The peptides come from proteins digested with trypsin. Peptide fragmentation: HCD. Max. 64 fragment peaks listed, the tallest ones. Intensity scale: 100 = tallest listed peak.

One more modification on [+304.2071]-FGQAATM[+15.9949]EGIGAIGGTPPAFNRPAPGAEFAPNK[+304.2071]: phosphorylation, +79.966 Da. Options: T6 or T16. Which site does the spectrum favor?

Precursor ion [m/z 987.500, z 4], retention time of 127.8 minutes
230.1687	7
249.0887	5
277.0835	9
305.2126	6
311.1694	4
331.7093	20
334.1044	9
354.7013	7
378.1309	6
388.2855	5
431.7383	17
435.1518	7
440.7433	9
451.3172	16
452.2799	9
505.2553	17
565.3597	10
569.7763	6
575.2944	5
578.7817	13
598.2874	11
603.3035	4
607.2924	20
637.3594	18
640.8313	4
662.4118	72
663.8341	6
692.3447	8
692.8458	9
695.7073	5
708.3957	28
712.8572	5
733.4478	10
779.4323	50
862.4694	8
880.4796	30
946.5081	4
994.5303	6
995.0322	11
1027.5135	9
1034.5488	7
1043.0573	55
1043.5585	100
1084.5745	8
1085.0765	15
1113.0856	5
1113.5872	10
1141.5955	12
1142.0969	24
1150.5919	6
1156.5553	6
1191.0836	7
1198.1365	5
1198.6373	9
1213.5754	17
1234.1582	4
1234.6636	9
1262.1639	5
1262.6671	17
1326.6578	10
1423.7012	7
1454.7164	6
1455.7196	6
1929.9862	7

With the modification at T16, the peptide reads [+304.2071]-FGQAATM[+15.9949]EGIGAIGGT[+79.9663]PPAFNRPAPGAEFAPNK[+304.2071]. The evidence from b6+ at 880.4796, b9+ at 1213.5754 and b10+ at 1326.6578 fits T16 and not T6.

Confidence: very strong
Labelled peaks: y1+ at 451.3172 | y2+ at 565.3597 | y3+ at 662.4118 | y3++ at 331.7093 | y4+ at 733.4478 | y9+ at 1234.6636 | y16++ at 994.5303 | y17++ at 1043.0573 | y17+++ at 695.7073 | b1+ at 452.2799 | b3+ at 637.3594 | b4+ at 708.3957 | b5+ at 779.4323 | b6+ at 880.4796 | b7+ at 1027.5135 | b8+ at 1156.5553 | b9+ at 1213.5754 | b10+ at 1326.6578 | b12+ at 1454.7164 | y17-NH3++ at 1034.5488 | y18-H3PO4++ at 1084.5745 | y19-H3PO4++ at 1113.0856 | y20-H3PO4++ at 1141.5955 | y21-H3PO4++ at 1198.1365 | y23-H3PO4++ at 1262.1639 | b6-H2O+ at 862.4694 | b10-CH4SO+ at 1262.6671 | int TM[+15.9949] at 249.0887 | int M[+15.9949]E at 277.0835 | int M[+15.9949]EG at 334.1044 | int TM[+15.9949]E at 378.1309 | int TM[+15.9949]EG at 435.1518 | intact tag at 305.2126 | y16++ 13C at 995.0322 | y17++ 13C at 1043.5585 | y18-H3PO4++ 13C at 1085.0765 | y19-H3PO4++ 13C at 1113.5872 | y20-H3PO4++ 13C at 1142.0969 | y21-H3PO4++ 13C at 1198.6373 | b12+ 13C at 1455.7196